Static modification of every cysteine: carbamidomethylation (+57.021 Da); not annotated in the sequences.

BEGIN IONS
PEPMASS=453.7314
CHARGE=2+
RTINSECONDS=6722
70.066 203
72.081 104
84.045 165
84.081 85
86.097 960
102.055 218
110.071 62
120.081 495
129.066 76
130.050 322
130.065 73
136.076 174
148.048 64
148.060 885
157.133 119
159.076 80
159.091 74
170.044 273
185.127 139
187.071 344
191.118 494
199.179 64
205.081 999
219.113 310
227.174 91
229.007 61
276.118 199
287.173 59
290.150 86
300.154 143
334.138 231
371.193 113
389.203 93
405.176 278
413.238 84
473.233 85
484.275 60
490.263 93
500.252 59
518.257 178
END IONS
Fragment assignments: 148.060 y1 +E, 205.081 y2 +G, 276.118 y3 +A, 389.203 y4 +L, 219.113 b2 +AF, 290.150 b3 +A, 405.176 b4 +D, 518.257 b5 +I, 130.050 y1-H2O, 187.071 y2-H2O, 371.193 y4-H2O, 484.275 y5-H2O, 500.252 b5-H2O, 191.118 a2, 490.263 a5, 129.066 int AG, 157.133 int LA-CO, 185.127 int LA, 199.179 int IL-CO, 227.174 int IL, 300.154 int ADI, 334.138 int FAD, 413.238 int ADIL, 84.045 imm. E-H2O, 86.097 imm. L/I, 102.055 imm. E, 120.081 imm. F
Assignment: AFADILAGE
Reliability: almost certain, 99%
Formula: C41H63N9O14
Error: -1.3 ppm
Bond coverage: 7 of 8
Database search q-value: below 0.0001
Measured neutral mass: 905.448 Da
Stretches of unproven order: A1-F2

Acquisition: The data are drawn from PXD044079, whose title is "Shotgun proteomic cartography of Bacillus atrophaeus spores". Organism of origin: Bacillus atrophaeus ATCC 9372. Enzyme used for proteolysis: trypsin. Instrument of acquisition: Q Exactive HF.